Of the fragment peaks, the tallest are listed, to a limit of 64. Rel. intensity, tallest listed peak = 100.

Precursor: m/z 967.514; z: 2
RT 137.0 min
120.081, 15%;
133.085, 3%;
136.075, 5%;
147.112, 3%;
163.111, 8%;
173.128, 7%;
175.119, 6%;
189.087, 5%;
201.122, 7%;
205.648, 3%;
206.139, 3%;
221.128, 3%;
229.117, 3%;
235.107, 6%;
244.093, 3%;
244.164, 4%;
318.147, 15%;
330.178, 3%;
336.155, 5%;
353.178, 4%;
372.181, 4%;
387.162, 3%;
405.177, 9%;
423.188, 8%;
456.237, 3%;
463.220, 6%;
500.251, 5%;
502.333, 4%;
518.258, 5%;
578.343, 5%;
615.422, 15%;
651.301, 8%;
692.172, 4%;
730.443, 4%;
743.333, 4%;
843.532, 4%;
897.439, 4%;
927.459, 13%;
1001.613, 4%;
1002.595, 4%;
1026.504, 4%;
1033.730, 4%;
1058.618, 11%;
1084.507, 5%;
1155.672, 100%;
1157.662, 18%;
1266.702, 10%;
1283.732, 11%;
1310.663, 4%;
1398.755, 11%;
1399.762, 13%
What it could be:
* STFSLDQPGGTLDLTLIR (0.99)
PTMs: none
Formula: C85H140N22O29
Monoisotopic mass: 1933.0157 Da
Intensity explained: 72%
Cleavages seen: 13 of 17
Precursor neutral mass: 1933.013 Da
Order not shown by the fragments: S1-T2, G10-T11, T15-I17
Assignments:
120.081 → imm. F
173.128 → internal SL-CO
175.119 → y1
189.087 → b2
201.122 → internal SL
229.117 → internal LD
235.107 → internal FS
244.093 → internal DQ
318.147 → b3-H2O
336.155 → b3
405.177 → b4-H2O
423.188 → b4
463.220 → internal FSLD
502.333 → y4
518.258 → b5-H2O
578.343 → y11++
615.422 → y5
651.301 → b6
730.443 → y6
843.532 → y7
1001.613 → y9
1058.618 → y10
1155.672 → y11
1266.702 → y12-NH3
1283.732 → y12
1398.755 → y13
1399.762 → y13 isotope

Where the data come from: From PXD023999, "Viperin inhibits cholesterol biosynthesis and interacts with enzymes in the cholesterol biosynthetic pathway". Species sampled: Homo sapiens. Conditions of this sample: strain: HEK293T; material: cells; genotype: 3x-FLAG empty vector; treatment: anti-FLAG pull-down; extract: anti-FLAG immunoprecipitation. The sample was digested using trypsin. Acquisition details: instrument Orbitrap Fusion, fragmentation HCD.